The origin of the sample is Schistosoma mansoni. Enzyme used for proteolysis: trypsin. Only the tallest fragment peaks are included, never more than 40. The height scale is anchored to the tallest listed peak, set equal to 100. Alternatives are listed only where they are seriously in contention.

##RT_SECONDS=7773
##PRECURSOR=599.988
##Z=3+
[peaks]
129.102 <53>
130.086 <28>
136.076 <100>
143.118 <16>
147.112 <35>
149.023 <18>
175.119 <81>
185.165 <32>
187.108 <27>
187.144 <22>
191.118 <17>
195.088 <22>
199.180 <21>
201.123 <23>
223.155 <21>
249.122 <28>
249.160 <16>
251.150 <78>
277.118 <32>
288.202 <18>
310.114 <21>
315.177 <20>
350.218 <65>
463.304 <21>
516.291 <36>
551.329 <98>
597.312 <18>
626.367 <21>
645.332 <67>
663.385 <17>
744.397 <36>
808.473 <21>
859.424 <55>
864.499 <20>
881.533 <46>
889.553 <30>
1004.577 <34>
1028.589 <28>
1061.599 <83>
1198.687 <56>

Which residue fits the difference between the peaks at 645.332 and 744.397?
gap=99.065; residue=valine (V); residue mass=99.068

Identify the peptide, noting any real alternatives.
* LHVIYVDVDVENNLR (0.99)

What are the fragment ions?
136.076 = imm(Y); 175.119 = y1; 251.150 = b2; 645.332 = y5; 350.218 = b3; 859.424 = y7; 516.291 = y4; 744.397 = y6; 223.155 = a2; 626.367 = b5; 463.304 = b4; 288.202 = y2

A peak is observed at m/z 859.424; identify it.
Identity of m/z 859.424: y7 - the last 7 residues (DVENNLR), charge 1+.